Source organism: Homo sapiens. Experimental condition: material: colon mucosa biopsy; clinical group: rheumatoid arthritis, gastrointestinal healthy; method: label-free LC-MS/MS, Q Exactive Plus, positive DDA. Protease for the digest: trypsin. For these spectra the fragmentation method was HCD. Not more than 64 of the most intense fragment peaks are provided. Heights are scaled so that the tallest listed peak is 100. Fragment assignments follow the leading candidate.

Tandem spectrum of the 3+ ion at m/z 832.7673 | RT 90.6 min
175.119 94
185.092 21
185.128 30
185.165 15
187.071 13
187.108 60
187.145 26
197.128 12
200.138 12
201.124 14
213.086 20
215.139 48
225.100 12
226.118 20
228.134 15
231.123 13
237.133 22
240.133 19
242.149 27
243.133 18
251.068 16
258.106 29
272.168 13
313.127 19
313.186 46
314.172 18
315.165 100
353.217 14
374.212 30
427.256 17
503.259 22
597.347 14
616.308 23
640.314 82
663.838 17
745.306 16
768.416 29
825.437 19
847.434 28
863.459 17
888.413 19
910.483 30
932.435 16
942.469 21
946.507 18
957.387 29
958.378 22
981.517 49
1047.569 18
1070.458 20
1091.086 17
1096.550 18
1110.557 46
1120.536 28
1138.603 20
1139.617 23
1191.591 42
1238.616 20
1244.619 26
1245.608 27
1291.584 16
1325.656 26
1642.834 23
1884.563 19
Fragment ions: 175.119: y1+ +R, 374.212: y3+ +AQ, 503.259: y4+ +E, 640.314: y5+ +H, 768.416: y6+ +K, 910.483: y8+ +AA, 981.517: y9+ +A, 1110.557: y10+ +E, 1238.616: y11+ +Q, 1325.656: y12+ +S, 942.469: y17++, 1091.086: y20++ +LAI, 187.108: b2+ +SV, 315.165: b3+ +Q, 313.186: int(QLA), 314.172: int(AIE), 427.256: int(LAIE)
Possible sequences:
  SVQLAIEITTNSQEAAAKHEAQR selected as M+1 (0.90)
Modified residues: none
Molecular formula: C104H175N33O38
From protein: Major vault protein (MVP, Q14764)
Location: 657-679
Observed mass: 2495.280 Da (M+1 peak)